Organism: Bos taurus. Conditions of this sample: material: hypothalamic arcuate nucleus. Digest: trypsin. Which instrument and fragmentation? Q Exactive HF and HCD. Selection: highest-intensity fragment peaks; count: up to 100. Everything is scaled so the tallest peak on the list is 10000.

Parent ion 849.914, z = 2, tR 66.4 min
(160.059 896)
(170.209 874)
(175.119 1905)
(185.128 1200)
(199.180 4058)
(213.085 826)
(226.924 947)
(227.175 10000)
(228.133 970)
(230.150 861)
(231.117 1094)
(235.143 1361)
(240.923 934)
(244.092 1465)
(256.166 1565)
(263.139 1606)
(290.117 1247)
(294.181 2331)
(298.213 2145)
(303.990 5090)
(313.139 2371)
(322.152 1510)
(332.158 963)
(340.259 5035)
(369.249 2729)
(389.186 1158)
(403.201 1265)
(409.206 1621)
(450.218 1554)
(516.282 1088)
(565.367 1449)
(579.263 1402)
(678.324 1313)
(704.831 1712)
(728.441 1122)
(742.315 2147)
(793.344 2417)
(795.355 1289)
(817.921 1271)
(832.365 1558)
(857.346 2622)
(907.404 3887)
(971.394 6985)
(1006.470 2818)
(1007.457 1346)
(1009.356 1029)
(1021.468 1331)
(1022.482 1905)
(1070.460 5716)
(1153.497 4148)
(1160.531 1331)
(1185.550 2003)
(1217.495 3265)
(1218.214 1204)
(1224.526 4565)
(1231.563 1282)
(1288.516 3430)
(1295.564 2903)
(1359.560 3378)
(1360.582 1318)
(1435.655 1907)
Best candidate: LLLAAM(ox)VNDYEQM(ox)R
Certainty: 0.99
Alternative assignments: none
Chemical formula: C72H119N19O24S2
Calculated monoisotopic mass: 1697.8117 Da
Cleavages seen: 12 of 13
Residues the ladder does not order: none
Peaks accounted for: 175.119 -> y(1), 185.128 -> internal LA, 199.180 -> a(2), 227.175 -> b(2), 256.166 -> internal LAA, 290.117 -> internal AAM(ox), 298.213 -> internal LLA, 322.152 -> y(2), 340.259 -> b(3), 369.249 -> internal LLAA, 389.186 -> internal AAM(ox)V, 403.201 -> internal LAAM(ox), 450.218 -> y(3), 565.367 -> b(6)-CH4SO, 579.263 -> y(4), 678.324 -> y(5)-CH4SO, 728.441 -> b(7), 742.315 -> y(5), 793.344 -> y(6)-CH4SO, 857.346 -> y(6), 971.394 -> y(7), 1070.460 -> y(8), 1153.497 -> y(9)-CH4SO, 1217.495 -> y(9), 1224.526 -> y(10)-CH4SO, 1288.516 -> y(10), 1295.564 -> y(11)-CH4SO, 1359.560 -> y(11)